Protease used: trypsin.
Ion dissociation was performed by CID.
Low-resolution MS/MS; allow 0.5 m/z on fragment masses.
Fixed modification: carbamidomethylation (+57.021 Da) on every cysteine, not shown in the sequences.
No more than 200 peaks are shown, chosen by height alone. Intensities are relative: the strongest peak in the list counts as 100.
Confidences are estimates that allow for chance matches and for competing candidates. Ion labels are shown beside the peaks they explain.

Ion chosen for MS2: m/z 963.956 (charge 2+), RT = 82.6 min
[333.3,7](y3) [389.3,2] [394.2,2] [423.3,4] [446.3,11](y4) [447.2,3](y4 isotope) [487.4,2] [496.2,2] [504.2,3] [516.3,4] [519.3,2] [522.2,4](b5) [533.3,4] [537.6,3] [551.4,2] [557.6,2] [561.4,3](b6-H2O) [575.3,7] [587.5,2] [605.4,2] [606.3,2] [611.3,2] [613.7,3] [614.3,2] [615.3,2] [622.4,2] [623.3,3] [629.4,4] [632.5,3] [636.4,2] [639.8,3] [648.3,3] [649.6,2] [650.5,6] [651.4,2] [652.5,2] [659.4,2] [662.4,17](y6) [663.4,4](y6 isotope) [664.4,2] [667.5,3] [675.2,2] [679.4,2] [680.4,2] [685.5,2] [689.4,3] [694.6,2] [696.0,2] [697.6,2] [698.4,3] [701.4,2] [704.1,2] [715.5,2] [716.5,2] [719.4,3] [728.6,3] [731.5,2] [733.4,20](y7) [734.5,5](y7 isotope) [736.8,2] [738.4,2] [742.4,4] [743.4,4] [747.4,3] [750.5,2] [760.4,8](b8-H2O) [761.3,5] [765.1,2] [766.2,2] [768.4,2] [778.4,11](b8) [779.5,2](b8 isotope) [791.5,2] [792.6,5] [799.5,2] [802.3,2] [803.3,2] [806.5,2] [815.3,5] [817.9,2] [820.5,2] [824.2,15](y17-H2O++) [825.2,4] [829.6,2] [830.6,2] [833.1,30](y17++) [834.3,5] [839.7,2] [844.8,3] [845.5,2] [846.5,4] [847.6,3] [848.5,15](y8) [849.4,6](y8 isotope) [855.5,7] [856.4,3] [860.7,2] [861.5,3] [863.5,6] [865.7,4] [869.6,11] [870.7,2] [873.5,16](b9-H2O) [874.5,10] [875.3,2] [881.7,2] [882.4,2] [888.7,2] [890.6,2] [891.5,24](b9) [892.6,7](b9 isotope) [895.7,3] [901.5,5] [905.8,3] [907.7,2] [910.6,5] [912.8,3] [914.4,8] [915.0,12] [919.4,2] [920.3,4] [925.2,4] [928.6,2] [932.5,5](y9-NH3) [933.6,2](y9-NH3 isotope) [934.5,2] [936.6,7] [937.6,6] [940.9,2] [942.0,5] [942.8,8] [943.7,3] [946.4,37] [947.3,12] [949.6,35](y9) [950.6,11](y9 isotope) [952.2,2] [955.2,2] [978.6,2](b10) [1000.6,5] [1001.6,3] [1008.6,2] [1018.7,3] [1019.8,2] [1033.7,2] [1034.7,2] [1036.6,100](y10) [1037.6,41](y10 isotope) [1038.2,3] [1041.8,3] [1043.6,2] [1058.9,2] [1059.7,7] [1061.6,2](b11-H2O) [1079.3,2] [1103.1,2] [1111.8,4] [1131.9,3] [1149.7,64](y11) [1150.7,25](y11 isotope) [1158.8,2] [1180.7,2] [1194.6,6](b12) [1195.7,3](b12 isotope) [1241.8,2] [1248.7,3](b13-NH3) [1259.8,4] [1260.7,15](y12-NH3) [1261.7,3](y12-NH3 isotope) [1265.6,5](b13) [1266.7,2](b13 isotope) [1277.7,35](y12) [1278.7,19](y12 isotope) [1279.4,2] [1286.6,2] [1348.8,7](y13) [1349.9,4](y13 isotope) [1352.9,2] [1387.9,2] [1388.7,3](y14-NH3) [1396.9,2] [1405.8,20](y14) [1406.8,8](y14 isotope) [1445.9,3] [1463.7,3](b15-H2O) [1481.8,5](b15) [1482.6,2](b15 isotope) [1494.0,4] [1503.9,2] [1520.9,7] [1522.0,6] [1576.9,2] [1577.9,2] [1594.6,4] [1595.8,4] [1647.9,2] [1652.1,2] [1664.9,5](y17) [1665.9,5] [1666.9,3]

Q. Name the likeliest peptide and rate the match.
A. VYGSDGAQLSTDASELASR 99%

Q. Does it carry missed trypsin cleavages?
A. Zero.